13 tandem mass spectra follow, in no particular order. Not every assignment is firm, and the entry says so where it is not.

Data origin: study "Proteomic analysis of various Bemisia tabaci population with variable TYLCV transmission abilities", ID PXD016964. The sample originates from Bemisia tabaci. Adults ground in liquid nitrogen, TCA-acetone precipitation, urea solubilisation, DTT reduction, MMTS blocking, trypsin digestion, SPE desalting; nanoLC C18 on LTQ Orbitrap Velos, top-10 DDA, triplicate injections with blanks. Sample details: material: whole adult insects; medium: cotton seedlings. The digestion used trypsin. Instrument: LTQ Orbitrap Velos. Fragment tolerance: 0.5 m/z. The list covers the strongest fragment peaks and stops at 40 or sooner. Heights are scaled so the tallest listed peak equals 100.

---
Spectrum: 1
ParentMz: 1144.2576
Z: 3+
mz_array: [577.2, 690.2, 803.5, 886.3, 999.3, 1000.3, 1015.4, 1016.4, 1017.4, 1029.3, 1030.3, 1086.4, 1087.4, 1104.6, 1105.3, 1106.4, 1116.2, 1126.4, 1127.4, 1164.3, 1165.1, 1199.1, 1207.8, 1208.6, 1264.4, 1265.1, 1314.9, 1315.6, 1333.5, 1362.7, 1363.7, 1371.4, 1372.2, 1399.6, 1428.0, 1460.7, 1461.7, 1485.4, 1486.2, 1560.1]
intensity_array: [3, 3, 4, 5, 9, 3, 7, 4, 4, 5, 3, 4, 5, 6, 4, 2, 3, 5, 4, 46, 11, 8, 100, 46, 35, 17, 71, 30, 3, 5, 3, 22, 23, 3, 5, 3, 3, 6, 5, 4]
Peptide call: ALAGC(mmts)DLLTISPGLLEELDKSTEPLVESLTEK (prob. 0.90)
Modified residues: methylthio (MMTS) blocking on C5; Formula: C149H252N34O53S2; Intensity explained: 68%; Taxon: Bemisia tabaci
Fragment matches: 1015.4 y9; 1460.7 y13; 1164.3 y21 2+; 1207.8 y22 2+; 1264.4 y23 2+; 1314.9 y24 2+; 1485.4 y27 2+; 690.2 b7; 1017.4 b10; 1104.6 b11; 1315.6 y12-NH3; 886.3 b9-H2O; 999.3 b10-H2O; 1086.4 b11-H2O; 1371.4 b14 or y25 2+; 1000.3 b10-H2O iso1; 1016.4 y9 iso1; 1461.7 y13 iso1

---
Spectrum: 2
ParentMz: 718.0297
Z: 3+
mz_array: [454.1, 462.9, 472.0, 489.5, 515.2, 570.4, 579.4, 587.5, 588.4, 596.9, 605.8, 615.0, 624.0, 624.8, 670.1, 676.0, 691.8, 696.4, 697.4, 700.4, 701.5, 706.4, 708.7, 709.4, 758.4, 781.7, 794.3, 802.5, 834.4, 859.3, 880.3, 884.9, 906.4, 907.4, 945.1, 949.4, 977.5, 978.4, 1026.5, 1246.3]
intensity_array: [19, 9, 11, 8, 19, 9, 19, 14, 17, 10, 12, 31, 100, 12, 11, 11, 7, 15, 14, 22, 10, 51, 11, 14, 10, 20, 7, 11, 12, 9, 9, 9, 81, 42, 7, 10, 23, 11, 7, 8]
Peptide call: REDVEETTSQAPIFTTSLK (prob. 0.90)
Modified residues: none; Formula: C92H150N24O35; Intensity explained: 56%
Fragment matches: 696.4 y6; 906.4 y8; 977.5 y9; 489.5 y9 2+; 596.9 y11 2+; 758.4 b6; 859.3 b7; 588.4 b10 2+; 1246.3 b11; 624.0 b11 2+; 802.5 b14 2+; 515.2 b9-H2O 2+; 579.4 b10-H2O 2+; 615.0 b11-H2O 2+; 907.4 y8 iso1; 978.4 y9 iso1

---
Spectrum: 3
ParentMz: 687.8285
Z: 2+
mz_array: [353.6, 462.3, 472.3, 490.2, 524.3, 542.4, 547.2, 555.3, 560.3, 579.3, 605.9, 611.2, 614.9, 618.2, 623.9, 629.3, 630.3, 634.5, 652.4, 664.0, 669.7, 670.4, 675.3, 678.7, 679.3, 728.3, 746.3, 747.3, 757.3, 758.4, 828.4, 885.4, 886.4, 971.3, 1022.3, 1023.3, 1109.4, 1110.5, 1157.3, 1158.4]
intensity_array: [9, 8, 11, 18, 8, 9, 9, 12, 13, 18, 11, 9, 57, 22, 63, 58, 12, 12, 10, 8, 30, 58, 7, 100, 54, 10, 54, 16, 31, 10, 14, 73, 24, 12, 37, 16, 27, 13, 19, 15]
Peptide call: AGHSHGAGAPQGEAK (prob. 0.99)
Modified residues: none; Formula: C56H87N21O20; Intensity explained: 78%; Taxon: Bemisia tabaci
Fragment matches: 629.3 y6; 757.3 y8; 828.4 y9; 885.4 y10; 1022.3 y11; 1109.4 y12; 555.3 y12 2+; 623.9 y13 2+; 652.4 y14 2+; 490.2 b5; 547.2 b6; 618.2 b7; 675.3 b8; 746.3 b9; 971.3 b11; 1157.3 b13; 579.3 b13 2+; 611.2 y6-H2O; 472.3 b5-H2O; 728.3 b9-H2O; 614.9 b14 2+ or y13-H2O 2+; 678.7 precursor-H2O 2+; 630.3 y6 iso1; 747.3 b9 iso1; 758.4 y8 iso1; 886.4 y10 iso1; 1023.3 y11 iso1; 1110.5 y12 iso1; 1158.4 b13 iso1

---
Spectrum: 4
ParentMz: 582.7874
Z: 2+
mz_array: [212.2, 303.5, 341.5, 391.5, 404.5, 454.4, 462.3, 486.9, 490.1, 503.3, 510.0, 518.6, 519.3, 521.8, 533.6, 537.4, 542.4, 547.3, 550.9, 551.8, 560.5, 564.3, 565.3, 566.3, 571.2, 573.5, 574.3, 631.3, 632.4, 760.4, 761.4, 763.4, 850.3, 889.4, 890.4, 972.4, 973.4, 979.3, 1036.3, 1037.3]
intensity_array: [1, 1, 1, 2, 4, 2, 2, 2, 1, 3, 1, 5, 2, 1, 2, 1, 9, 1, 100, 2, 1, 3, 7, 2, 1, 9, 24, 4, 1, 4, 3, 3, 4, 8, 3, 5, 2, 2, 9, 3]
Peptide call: KM(ox)EEQVTAGR (prob. 0.99)
Modified residues: oxidation on M2; Formula: C46H81N15O18S; Intensity explained: 24%
Fragment matches: 503.3 y5; 631.3 y6; 760.4 y7; 889.4 y8; 1036.3 y9; 518.6 y9 2+; 761.4 b6; 972.4 b9-H2O; 573.5 precursor-H2O 2+; 632.4 y6 iso1; 890.4 y8 iso1; 1037.3 y9 iso1

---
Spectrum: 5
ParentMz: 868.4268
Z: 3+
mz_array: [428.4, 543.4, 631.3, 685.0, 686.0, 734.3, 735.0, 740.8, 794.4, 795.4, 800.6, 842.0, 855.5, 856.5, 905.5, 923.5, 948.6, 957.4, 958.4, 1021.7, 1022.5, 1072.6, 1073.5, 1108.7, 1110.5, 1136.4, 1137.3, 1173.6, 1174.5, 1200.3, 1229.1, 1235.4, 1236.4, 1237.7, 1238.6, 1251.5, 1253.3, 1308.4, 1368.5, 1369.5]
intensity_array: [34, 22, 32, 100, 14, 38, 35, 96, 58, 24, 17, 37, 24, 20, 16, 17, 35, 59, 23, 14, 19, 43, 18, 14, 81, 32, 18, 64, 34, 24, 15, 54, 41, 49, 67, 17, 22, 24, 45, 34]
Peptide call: KESDTFGELEVPADKYYGAQTVR (prob. 0.99)
Modified residues: none; Formula: C115H175N29O40; Intensity explained: 61%; Taxon: Bemisia tabaci
Fragment matches: 631.3 y6; 794.4 y7; 957.4 y8; 543.4 y9 2+; 1200.3 y10; 1368.5 y12; 685.0 y12 2+; 734.3 y13 2+; 855.5 y15 2+; 948.6 y17 2+; 1022.5 y18 2+; 1072.6 y19 2+; 1173.6 y21 2+; 1237.7 y22 2+; 1136.4 b10; 1235.4 b11; 905.5 b16 2+; 1229.1 y22-H2O 2+; 795.4 y7 iso1; 958.4 y8 iso1; 1137.3 b10 iso1; 1236.4 b11 iso1; 1369.5 y12 iso1

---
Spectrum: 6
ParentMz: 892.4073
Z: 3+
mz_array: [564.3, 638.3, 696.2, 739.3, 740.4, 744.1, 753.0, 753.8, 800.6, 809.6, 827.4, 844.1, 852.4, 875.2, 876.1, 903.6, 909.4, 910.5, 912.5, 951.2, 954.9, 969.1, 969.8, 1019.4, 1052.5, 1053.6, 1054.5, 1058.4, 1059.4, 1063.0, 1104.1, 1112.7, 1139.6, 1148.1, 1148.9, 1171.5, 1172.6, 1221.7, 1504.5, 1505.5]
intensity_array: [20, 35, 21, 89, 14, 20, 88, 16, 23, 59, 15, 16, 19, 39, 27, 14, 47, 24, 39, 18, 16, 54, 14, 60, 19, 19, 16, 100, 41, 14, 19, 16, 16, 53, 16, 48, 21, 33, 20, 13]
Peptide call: SDQELAMYSHDNIIC(mmts)GITSVAFSK (prob. 0.99)
Modified residues: methylthio (MMTS) blocking on C15; Formula: C114H179N29O39S3; Intensity explained: 76%; Taxon: Bemisia tabaci
Fragment matches: 638.3 y6; 739.3 y7; 852.4 y8; 909.4 y9; 1058.4 y10; 1171.5 y11; 951.2 y17 2+; 1052.5 y19 2+; 696.2 b12 2+; 1504.5 b13; 753.0 b13 2+; 809.6 b14 2+; 912.5 b16 2+; 969.1 b17 2+; 1019.4 b18 2+; 1063.0 b19 2+; 1112.7 b20 2+; 1148.1 b21 2+; 1221.7 b22 2+; 740.4 y7 iso1; 910.5 y9 iso1; 1059.4 y10 iso1; 1172.6 y11 iso1; 1505.5 b13 iso1

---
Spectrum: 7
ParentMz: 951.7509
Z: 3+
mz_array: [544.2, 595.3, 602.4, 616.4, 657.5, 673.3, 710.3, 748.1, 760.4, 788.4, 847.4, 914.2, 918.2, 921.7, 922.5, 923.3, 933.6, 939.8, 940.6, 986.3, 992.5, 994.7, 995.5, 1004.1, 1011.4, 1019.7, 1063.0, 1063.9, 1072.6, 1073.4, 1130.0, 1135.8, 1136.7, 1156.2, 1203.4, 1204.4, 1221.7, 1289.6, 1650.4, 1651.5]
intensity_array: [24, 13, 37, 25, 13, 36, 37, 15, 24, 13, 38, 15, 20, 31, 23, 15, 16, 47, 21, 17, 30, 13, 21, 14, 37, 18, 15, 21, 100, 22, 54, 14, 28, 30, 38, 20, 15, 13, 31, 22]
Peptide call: GAFGDFDPGFGSGFGSFPSTASSGPGASER (prob. 0.90)
Modified residues: none; Formula: C126H173N33O44; Intensity explained: 56%; Taxon: Bemisia tabaci
Fragment matches: 616.4 y6; 673.3 y7; 760.4 y8; 847.4 y9; 602.4 y13 2+; 748.1 y16 2+; 921.7 y20 2+; 995.5 y21 2+; 1072.6 y23 2+; 1130.0 y24 2+; 1289.6 y27 2+; 595.3 b6; 710.3 b7; 1011.4 b10; 1004.1 b21 2+; 918.2 b19 2+ or y10; 1063.9 y23-NH3 2+ or y23-H2O 2+; 1203.4 y13 or y25 2+

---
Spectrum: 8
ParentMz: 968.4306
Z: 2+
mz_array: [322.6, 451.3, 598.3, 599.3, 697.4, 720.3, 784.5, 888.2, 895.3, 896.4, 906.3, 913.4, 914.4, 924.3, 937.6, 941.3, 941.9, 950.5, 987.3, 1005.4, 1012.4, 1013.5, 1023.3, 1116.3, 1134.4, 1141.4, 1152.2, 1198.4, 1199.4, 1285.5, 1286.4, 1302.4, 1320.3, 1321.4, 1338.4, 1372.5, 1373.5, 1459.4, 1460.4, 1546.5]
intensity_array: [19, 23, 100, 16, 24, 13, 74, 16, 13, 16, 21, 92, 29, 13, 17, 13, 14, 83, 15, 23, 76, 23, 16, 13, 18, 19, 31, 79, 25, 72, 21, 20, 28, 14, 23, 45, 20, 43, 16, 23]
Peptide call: SGGTSSSSSGEVESVFEFR (prob. 0.99)
Modified residues: none; Formula: C80H122N22O34; Intensity explained: 83%; Taxon: Bemisia tabaci
Fragment matches: 451.3 y3; 598.3 y4; 697.4 y5; 784.5 y6; 913.4 y7; 1012.4 y8; 1141.4 y9; 1198.4 y10; 1285.5 y11; 1372.5 y12; 1459.4 y13; 1546.5 y14; 924.3 b11; 1023.3 b12; 1152.2 b13; 1338.4 b15; 895.3 y7-H2O; 720.3 b9-H2O; 906.3 b11-H2O; 1005.4 b12-H2O; 1134.4 b13-H2O; 1320.3 b15-H2O; 896.4 y17 2+ or y7-NH3; 599.3 y4 iso1; 914.4 y7 iso1; 1013.5 y8 iso1; 1199.4 y10 iso1; 1286.4 y11 iso1; 1321.4 b15-H2O iso1; 1373.5 y12 iso1; 1460.4 y13 iso1

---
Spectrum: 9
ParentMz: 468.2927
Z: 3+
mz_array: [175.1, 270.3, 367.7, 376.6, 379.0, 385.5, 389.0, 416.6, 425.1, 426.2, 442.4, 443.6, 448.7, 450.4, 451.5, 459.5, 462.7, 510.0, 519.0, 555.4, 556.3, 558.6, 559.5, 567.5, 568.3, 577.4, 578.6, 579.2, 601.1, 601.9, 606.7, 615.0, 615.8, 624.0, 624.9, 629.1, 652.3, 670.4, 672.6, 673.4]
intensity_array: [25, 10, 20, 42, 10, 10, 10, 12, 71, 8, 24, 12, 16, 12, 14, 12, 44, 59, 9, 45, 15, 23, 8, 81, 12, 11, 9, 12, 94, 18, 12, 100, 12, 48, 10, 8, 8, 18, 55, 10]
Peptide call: RLPPLRDLGPIR (prob. 0.99)
Modified residues: none; Formula: C63H111N21O15; Intensity explained: 54%; Taxon: Bemisia tabaci
Fragment matches: 175.1 y1; 442.4 y4; 555.4 y5; 670.4 y6; 519.0 y9 2+; 567.5 y10 2+; 624.0 y11 2+; 577.4 b5; 367.7 b6 2+; 425.1 b7 2+; 510.0 b9 2+; 615.0 b11 2+; 652.3 y6-H2O; 558.6 b10 2+ or y10-H2O 2+; 556.3 y5 iso1

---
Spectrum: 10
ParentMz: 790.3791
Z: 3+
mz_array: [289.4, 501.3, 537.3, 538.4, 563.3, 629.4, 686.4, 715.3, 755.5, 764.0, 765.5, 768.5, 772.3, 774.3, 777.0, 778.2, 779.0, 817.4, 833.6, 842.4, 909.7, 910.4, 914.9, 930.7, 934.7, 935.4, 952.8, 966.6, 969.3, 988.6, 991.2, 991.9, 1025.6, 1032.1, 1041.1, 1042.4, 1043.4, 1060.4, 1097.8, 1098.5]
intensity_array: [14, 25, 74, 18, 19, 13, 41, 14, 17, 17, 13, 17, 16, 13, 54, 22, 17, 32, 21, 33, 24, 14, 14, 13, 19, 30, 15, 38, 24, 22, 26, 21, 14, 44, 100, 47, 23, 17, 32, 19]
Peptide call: RQYDEATNFLANEMGQLVNR (prob. 0.99)
Modified residues: none; Formula: C100H157N31O34S; Intensity explained: 44%; Taxon: Bemisia tabaci
Fragment matches: 501.3 y4; 629.4 y5; 686.4 y6; 817.4 y7; 1060.4 y9; 777.0 b13 2+; 842.4 b14 2+; 935.4 b16 2+; 991.9 b17 2+; 1041.1 b18 2+; 1097.8 b19 2+; 1032.1 b18-H2O 2+; 563.3 b4 or b9 2+

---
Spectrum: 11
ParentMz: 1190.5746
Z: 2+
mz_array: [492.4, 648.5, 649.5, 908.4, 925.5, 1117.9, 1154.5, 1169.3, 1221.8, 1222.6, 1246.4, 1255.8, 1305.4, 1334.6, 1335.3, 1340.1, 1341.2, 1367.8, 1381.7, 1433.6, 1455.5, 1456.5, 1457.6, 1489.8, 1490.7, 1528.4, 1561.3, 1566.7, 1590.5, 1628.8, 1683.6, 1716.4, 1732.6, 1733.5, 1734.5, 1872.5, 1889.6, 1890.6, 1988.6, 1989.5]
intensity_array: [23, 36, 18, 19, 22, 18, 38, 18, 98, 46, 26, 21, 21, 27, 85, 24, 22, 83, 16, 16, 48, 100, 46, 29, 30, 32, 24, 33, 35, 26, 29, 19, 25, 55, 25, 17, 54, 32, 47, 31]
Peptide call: VLNELENIDDEC(mmts)DAIGVVFVK (prob. 0.60)
Fragment matches: 492.4 y4; 648.5 y6; 1455.5 y13; 925.5 b8; 1433.6 b12; 1732.6 b15; 908.4 b8-NH3; 649.5 y6 iso1

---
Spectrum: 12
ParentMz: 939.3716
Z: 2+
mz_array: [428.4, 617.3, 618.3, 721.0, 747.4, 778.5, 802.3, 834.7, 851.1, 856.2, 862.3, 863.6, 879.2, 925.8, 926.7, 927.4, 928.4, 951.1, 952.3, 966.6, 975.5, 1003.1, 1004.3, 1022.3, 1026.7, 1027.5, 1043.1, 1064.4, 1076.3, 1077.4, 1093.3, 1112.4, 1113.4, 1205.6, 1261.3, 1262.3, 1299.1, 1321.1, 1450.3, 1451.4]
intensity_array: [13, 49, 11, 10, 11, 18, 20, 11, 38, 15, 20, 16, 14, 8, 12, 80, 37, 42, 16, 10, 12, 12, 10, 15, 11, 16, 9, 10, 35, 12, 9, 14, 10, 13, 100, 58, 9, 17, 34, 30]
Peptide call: EYPAGVPAAAC(mmts)PNYPYC(mmts) (prob. 0.90)
Modified residues: methylthio (MMTS) blocking on C11 and methylthio (MMTS) blocking on C17; Formula: C83H116N18O24S4; Intensity explained: 63%; Taxon: Bemisia tabaci
Fragment matches: 802.3 y6; 951.1 y7; 1022.3 y8; 1093.3 y9; 1261.3 y11; 617.3 b6; 856.2 b9; 927.4 b10; 1076.3 b11; 1450.3 b14; 618.3 b6 iso1; 928.4 b10 iso1; 952.3 y7 iso1; 1077.4 b11 iso1; 1262.3 y11 iso1; 1451.4 b14 iso1

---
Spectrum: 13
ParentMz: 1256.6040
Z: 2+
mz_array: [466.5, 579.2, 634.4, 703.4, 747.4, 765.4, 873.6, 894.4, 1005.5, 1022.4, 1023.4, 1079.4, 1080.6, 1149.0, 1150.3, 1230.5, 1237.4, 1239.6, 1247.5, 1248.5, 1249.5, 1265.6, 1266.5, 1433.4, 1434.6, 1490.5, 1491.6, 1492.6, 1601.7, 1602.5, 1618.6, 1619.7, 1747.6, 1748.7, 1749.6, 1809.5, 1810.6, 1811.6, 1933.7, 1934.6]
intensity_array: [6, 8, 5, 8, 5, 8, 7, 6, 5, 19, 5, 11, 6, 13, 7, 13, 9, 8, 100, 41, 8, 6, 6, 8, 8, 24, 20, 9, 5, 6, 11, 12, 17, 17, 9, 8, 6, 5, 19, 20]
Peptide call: TNHIISVEQGWPQC(mmts)GIGAEISAR (prob. 0.99)
Modified residues: methylthio (MMTS) blocking on C14; Formula: C107H170N32O34S2; Intensity explained: 52%
Fragment matches: 703.4 y7; 1433.4 y13; 1618.6 y15; 1747.6 y16; 1933.7 y18; 1149.0 y21 2+; 579.2 b5; 765.4 b7; 894.4 b8; 1079.4 b10; 1265.6 b11; 1809.5 b16; 1230.5 y12-NH3; 1601.7 y15-NH3; 747.4 b7-H2O; 1237.4 a11; 1022.4 y10 or b9; 1490.5 y14 or b13; 1434.6 y13 iso1; 1602.5 y15-NH3 iso1; 1619.7 y15 iso1; 1748.7 y16 iso1; 1810.6 b16 iso1; 1934.6 y18 iso1